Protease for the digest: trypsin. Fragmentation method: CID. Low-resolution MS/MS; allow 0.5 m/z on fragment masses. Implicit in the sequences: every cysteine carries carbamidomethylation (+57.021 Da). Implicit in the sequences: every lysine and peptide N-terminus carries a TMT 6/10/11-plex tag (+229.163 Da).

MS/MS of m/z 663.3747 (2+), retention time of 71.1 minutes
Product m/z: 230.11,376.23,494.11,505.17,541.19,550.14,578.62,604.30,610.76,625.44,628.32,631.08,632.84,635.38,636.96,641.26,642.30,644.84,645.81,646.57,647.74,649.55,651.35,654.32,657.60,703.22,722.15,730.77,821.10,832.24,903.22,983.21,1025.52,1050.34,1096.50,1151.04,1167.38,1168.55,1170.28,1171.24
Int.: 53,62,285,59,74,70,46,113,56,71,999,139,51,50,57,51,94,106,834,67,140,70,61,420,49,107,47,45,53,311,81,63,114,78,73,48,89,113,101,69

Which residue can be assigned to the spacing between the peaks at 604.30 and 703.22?
The step is 98.92; valine (V) has residue mass 99.07 and matches it.

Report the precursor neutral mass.
1324.735 Da, i.e. (m/z − 1.00728) × 2.

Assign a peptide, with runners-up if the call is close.
AGFVVEAFTR - firm

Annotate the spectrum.
  494.11 y4
  722.15 y6 +VE
  821.10 y7 +V
  1025.52 y9 +GF
  505.17 b3 +AGF
  604.30 b4 +V
  703.22 b5 +V
  832.24 b6 +E
  903.22 b7 +A
  1050.34 b8 +F
  654.32 precursor-H2O(2+)

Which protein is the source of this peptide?
Protein-L-histidine N-pros-methyltransferase (Mettl9, Q9EPL4), residues 283 to 292.

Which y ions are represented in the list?
y4, y6, y7 and y9.